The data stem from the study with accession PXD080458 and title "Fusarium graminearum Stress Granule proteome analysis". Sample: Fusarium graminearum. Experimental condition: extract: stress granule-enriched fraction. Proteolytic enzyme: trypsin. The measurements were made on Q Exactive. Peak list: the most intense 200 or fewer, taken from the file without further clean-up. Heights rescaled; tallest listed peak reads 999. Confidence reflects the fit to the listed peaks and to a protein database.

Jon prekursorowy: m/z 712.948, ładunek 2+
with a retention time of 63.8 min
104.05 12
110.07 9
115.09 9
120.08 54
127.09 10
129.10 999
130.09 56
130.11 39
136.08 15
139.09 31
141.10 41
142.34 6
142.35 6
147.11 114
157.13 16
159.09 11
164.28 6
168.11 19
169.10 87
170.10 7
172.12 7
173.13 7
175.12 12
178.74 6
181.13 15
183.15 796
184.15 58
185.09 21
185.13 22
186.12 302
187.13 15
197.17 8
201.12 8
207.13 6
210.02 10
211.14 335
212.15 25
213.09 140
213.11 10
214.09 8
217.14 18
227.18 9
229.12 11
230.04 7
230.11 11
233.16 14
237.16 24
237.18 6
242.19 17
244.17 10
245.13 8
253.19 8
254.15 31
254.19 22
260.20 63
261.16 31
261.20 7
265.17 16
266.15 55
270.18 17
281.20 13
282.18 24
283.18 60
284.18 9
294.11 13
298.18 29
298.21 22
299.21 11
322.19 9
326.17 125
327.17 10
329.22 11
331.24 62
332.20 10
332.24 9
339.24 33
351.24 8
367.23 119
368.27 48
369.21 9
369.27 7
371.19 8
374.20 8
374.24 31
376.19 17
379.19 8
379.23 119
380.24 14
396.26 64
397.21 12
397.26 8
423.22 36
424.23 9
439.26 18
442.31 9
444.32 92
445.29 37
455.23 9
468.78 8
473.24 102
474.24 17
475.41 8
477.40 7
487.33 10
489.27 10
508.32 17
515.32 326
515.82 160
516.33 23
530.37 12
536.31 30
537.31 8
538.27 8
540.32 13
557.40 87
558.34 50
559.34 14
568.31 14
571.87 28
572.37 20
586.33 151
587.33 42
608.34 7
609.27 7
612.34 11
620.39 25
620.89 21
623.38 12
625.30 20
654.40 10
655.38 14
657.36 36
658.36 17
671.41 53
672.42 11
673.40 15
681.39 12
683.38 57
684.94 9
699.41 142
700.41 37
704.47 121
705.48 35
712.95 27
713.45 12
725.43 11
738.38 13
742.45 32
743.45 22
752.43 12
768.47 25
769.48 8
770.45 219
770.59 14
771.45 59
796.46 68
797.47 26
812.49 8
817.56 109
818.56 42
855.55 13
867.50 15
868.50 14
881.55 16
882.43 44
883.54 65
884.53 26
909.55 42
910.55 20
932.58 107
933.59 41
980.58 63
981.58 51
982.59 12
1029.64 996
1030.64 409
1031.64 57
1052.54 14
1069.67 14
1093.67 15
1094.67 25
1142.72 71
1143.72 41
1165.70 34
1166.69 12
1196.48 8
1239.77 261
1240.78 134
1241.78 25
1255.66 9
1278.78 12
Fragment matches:
Imm-F: 120.08
y1-H2O: 129.10
y1-NH3: 130.09
y1-H2O 13C: 130.11
y1: 147.11
internal-LA-CO: 157.13
b2-H2O: 168.11
b2-NH3: 169.10
internal-PL-CO: 183.15
internal-PL-CO 13C: 184.15
internal-PD-CO: 185.09
internal-LA: 185.13
b2: 186.12
b2 13C: 187.13
internal-DI-CO: 201.12
internal-PL: 211.14
internal-PL 13C: 212.15
internal-PD: 213.09
internal-PD 13C: 214.09
internal-LL: 227.18
internal-DI: 229.12
internal-IF-CO: 233.16
y2-H2O: 242.19
y2: 260.20
internal-IF: 261.16
y2 13C: 261.20
b3-H2O: 265.17
b3-NH3: 266.15
b3: 283.18
b3 13C: 284.18
internal-LLA: 298.21
internal-LPD: 326.17
internal-LPD 13C: 327.17
y3: 331.24
y3 13C: 332.24
internal-KPL: 339.24
a4: 368.27
a4 13C: 369.27
internal-IFL: 374.24
internal-DIF: 376.19
b4-NH3: 379.23
b4-NH3 13C: 380.24
b4: 396.26
b4 13C: 397.26
internal-PLPD: 423.22
internal-PLPD 13C: 424.23
internal-LPDI: 439.26
y4: 444.32
internal-PDIF: 473.24
internal-PDIF 13C: 474.24
internal-IFLL: 487.33
internal-DIFL: 489.27
y9 2+: 515.32
y9 2+ 13C: 515.82
y9 2+ 13C2: 516.33
internal-PLPDI: 536.31
internal-PLPDI 13C: 537.31
y5: 557.40
y10 2+: 571.87
y10 2+ 13C: 572.37
internal-PDIFL: 586.33
internal-PDIFL 13C: 587.33
b6: 608.34
y11 2+: 620.39
y11 2+ 13C: 620.89
internal-PLPDIF: 683.38
internal-PDIFLL: 699.41
internal-PDIFLL 13C: 700.41
y6: 704.47
y6 13C: 705.48
precursor 2+: 712.95
precursor 2+ 13C: 713.45
y7: 817.56
y7 13C: 818.56
y8: 932.58
y8 13C: 933.59
y9: 1029.64
y9 13C: 1030.64
y9 13C2: 1031.64
b10: 1094.67
y10: 1142.72
y10 13C: 1143.72
b11: 1165.70
y11: 1239.77
y11 13C: 1240.78
y11 13C2: 1241.78
b12: 1278.78
Proposed sequence: GKPLPDIFLLALK
ID confidence: confident
Not ruled out: n/a
Mods: none | Calculated mass: 1423.8803 Da | Intensity explained: 79% | Backbone bonds with an ion: 11 of 12 | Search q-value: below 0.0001 | From protein: GS1 protein (FUG_LOCUS416579, A0A2H3GUV8) | Residues: 174-186 | Organism: Gibberella zeae | Observed mass: 1423.881 Da | Residues whose order the peaks leave open: G1-K2